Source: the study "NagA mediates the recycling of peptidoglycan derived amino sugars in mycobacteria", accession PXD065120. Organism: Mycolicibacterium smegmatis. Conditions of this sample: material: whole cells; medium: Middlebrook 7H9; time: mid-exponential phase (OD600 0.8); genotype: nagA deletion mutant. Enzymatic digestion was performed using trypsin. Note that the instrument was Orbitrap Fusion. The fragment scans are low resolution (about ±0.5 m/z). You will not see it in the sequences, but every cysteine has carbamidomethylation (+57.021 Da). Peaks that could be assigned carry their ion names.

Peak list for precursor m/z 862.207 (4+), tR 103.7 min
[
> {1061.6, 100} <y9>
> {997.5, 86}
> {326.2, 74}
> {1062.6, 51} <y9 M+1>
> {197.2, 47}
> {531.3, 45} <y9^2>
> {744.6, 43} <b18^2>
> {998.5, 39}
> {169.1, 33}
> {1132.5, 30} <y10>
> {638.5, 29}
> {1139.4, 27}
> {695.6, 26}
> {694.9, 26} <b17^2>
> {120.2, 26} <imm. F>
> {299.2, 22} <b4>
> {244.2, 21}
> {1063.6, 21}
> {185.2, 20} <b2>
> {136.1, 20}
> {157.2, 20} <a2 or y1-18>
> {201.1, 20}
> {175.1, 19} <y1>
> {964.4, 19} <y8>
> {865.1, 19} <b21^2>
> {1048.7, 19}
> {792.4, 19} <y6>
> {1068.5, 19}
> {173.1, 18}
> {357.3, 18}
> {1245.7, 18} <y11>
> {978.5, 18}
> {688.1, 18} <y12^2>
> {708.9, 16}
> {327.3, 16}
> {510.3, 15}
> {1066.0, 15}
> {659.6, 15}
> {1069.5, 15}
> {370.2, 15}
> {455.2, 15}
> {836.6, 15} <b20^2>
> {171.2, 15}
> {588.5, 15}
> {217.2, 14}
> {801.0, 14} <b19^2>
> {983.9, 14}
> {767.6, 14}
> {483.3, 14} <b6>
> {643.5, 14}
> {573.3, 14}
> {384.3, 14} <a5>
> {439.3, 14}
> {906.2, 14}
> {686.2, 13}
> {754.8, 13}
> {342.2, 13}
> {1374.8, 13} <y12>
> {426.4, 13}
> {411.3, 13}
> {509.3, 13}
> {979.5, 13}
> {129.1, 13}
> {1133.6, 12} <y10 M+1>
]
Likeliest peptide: IAGGLAAAGIGHGDAVGVLAGFPVEIAPTAQGVWM[+15.9949]R [90%]
Elemental formula: C155H245N43O44S
Calculated monoisotopic mass: 3444.7976 Da
Explained intensity: 39%
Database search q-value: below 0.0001
Taxon: Mycolicibacterium smegmatis
Neutral mass: 3444.799 Da